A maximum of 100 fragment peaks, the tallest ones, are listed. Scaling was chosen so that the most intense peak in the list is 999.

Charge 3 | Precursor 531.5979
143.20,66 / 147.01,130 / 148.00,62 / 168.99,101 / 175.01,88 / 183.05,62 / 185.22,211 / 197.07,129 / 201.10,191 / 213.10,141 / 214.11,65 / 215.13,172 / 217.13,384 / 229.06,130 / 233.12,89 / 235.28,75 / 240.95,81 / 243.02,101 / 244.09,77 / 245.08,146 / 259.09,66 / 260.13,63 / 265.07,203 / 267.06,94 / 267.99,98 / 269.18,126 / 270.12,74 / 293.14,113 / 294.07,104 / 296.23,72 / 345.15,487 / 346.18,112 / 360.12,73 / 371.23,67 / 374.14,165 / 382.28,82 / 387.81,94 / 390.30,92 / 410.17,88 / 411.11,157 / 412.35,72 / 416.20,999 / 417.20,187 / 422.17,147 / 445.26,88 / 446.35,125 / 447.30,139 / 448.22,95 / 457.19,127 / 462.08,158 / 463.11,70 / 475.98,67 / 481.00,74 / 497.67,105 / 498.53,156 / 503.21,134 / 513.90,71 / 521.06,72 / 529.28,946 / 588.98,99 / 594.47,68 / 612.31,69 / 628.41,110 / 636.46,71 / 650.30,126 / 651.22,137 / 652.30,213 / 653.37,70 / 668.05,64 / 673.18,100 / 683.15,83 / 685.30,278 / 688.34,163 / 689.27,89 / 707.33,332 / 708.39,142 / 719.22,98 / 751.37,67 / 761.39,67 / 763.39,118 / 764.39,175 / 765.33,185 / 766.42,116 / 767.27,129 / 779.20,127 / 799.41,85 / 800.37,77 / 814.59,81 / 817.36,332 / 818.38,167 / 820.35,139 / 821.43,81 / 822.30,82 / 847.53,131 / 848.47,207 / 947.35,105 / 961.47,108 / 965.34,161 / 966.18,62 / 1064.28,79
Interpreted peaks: 175.01 -> y1 +R | 345.15 -> y3 +GI | 416.20 -> y4 +A | 529.28 -> y5 +I | 628.41 -> y6 +V | 685.30 -> y7 +G | 229.06 -> b2 +EV | 521.06 -> b4 +YE | 650.30 -> b5 +E | 779.20 -> b6 +E | 965.34 -> b8 +EG | 1064.28 -> b9 +V | 374.14 -> b3-H2O | 947.35 -> b8-H2O | 201.10 -> a2 | 417.20 -> y4 M+1 | 966.18 -> b8 M+1
Likeliest peptide: EVYEEEEGVIAGIR
Est. probability: 99%
Modified residues: none
Molecular formula: C69H109N17O26
Monoisotopic mass: 1591.7730 Da
Share of listed intensity explained: 31%
Cleavages seen: 10 of 13
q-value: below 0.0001
Organism: Filifactor alocis
Neutral mass: 1591.772 Da
Order taken from the database: E1-V2, Y3-E4, G12-I13

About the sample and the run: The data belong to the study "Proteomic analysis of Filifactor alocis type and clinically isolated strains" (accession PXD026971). Species: Filifactor alocis. Experimental condition: material: cells; medium: fastidious anaerobe agar; time: 3 days; extract: tryptic digest (PreOmics iST). enzyme=trypsin. Recorded with HCD fragmentation (instrument: Orbitrap Fusion). Expect fragment mass errors of up to 0.5 m/z.